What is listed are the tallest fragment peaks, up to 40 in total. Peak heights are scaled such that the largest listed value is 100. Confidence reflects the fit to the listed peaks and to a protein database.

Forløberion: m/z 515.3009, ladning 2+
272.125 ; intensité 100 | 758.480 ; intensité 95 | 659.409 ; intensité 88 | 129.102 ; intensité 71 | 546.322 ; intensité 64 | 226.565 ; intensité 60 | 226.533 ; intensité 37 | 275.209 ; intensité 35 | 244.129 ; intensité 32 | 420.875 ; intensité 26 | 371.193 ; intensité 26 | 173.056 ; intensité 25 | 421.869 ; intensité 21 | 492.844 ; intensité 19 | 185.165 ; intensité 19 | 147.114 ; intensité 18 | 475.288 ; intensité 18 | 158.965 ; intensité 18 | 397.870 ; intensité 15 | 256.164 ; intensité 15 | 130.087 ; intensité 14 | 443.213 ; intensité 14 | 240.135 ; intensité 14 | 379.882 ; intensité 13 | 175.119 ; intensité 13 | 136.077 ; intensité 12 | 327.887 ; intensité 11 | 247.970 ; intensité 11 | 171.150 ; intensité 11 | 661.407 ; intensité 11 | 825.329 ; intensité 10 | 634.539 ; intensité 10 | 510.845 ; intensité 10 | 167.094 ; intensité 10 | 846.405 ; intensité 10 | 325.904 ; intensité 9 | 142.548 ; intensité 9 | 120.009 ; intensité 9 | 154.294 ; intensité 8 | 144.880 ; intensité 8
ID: DGVVLAAEKK
P(correct): 0.99
Precursor mass error: +0.6 ppm | Matched intensity: 59% | Residues the ladder does not order: D1-G2, A7-E8
Labelled peaks: [(147.114, "y1"), (275.209, "y2"), (475.288, "y4"), (546.322, "y5"), (659.409, "y6"), (758.480, "y7"), (173.056, "b2"), (272.125, "b3"), (371.193, "b4"), (129.102, "y1-H2O"), (130.087, "y1-NH3"), (244.129, "a3"), (256.164, "internal GVV")]

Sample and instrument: Sample: Fomitopsis pinicola. Digestion was done with trypsin. What were the spectra measured on? Orbitrap Exploris 480.